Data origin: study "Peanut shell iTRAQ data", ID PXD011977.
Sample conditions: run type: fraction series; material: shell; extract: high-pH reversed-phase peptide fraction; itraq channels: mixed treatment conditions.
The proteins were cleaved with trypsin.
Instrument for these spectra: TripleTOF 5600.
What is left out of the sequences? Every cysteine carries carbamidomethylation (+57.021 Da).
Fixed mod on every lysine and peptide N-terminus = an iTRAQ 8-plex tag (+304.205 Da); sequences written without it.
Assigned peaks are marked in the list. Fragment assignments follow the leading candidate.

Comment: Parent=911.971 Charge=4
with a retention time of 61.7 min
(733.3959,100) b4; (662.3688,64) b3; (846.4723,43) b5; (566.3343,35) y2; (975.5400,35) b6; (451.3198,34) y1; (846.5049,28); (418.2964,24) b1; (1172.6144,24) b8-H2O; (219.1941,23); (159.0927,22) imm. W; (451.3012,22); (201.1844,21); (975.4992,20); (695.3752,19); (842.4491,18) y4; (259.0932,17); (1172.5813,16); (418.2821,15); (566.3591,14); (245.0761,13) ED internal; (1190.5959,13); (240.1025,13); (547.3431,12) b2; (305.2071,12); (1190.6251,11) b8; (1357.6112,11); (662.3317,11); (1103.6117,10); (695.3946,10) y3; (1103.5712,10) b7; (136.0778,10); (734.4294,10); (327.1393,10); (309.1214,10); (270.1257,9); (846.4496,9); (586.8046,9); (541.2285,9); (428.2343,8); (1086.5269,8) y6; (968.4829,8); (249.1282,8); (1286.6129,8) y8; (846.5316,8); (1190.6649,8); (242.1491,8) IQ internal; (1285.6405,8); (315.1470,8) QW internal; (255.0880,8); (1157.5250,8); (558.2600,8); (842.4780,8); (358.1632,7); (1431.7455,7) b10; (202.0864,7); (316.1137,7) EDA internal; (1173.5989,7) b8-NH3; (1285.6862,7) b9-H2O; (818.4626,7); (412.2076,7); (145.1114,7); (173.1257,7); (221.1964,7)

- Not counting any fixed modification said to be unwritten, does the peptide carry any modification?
  No reportable modification.

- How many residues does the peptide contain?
  Its length is 26 residues.

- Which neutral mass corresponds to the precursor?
  3643.855 Da, the result of (m/z minus 1.00728) times 4.

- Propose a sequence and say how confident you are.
  IEDAIEQSIQWLDSNQLAEADEFEDK
Assignment confidence: 99%
Alternatives: none found

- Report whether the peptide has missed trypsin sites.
  Zero.

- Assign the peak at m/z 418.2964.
  Ion: b1. m/z: 418.2964. Corresponds to the first residue (I), charge 1+.

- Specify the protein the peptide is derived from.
  Heat shock cognate 70 kDa protein (Ahy_B06g081994, A0A444YMG7), residues 529 to 554; number of other genes with the same peptide: 1.

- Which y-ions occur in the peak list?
  y1, y2, y3, y4, y6 and y8.